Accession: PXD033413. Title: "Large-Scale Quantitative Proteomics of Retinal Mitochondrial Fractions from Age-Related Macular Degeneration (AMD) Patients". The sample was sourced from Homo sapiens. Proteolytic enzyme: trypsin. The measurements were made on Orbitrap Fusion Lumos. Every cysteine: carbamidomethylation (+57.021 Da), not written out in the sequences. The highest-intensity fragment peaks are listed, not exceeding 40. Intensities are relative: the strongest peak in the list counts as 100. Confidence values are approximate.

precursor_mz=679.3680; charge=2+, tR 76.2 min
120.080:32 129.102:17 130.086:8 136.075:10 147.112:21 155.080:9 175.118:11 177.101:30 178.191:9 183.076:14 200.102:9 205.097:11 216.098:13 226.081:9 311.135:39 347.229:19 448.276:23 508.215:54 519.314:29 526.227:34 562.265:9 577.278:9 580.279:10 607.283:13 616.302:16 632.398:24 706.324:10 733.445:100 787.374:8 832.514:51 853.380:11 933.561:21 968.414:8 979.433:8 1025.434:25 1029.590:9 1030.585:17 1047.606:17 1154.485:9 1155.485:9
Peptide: (pyro)-QAQNTVTLATSIK, 99%
Modifications: cyclisation to pyroglutamate on the N-terminus; Backbone bonds with an ion: 10 of 12; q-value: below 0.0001; Protein match: Citramalyl-CoA lyase, mitochondrial (CLYBL, Q8N0X4); Position in protein: 326-338; Organism: Homo sapiens; Stretches of unproven order: Q1-A2, S11-I12
Annotation: y1-18 = 129.102, y1-17 = 130.086, y1 = 147.112, a2 = 155.080, b2 = 183.076, internal-AQ = 200.102, internal-NT = 216.098, b3 = 311.135, y3 = 347.229, y4 = 448.276, b5-18 = 508.215, y5 = 519.314, b5 = 526.227, b6-18 = 607.283, y6 = 632.398, y7 = 733.445, y8 = 832.514, y9 = 933.561, y10-18 = 1029.590, y10-17 = 1030.585, y10 = 1047.606